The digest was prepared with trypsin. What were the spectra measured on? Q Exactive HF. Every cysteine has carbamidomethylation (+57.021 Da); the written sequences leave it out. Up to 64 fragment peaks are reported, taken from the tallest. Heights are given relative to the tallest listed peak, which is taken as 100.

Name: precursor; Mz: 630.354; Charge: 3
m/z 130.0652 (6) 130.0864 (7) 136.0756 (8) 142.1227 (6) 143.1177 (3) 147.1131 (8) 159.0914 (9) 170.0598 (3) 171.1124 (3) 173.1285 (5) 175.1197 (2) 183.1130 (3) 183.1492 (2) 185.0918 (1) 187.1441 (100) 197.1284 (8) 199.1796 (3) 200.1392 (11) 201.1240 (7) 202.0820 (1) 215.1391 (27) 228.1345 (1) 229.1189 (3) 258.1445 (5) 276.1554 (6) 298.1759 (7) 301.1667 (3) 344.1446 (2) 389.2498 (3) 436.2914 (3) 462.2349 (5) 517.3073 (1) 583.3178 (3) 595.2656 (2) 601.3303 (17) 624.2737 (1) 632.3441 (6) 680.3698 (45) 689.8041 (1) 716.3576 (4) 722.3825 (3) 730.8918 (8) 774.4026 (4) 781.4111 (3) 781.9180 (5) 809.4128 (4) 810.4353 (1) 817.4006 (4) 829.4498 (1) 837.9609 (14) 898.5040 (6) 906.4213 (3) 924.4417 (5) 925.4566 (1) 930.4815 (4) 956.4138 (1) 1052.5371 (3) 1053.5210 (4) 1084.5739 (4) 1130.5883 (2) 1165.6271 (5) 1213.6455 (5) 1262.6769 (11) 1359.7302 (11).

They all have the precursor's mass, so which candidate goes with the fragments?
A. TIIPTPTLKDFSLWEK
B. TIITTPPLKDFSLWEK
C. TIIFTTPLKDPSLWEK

TIITTPPLKDFSLWEK, listed as B.

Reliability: very strong
Interpreted peaks: 187.1441 a2, 680.3698 y11^2, 215.1391 b2, 601.3303 int(PLKDF), 837.9609 y14^2, 1359.7302 y11, 1262.6769 y10, 159.0914 W immonium, 197.1284 b2-H2O, 147.1131 y1, 730.8918 y12^2, 130.0864 y1-NH3, 201.1240 int(SL), 276.1554 y2, 1165.6271 y9, 462.2349 y3, 173.1285 int(SL-CO), 924.4417 y7, 258.1445 y2-H2O, 781.9180 y13^2 13C, 809.4128 y6, 1052.5371 y8, 781.4111 y13^2, 722.3825 y12-NH3^2, 583.3178 y9^2, 183.1130 int(SL-H2O), 436.2914 int(PPLK), 829.4498 y14-NH3^2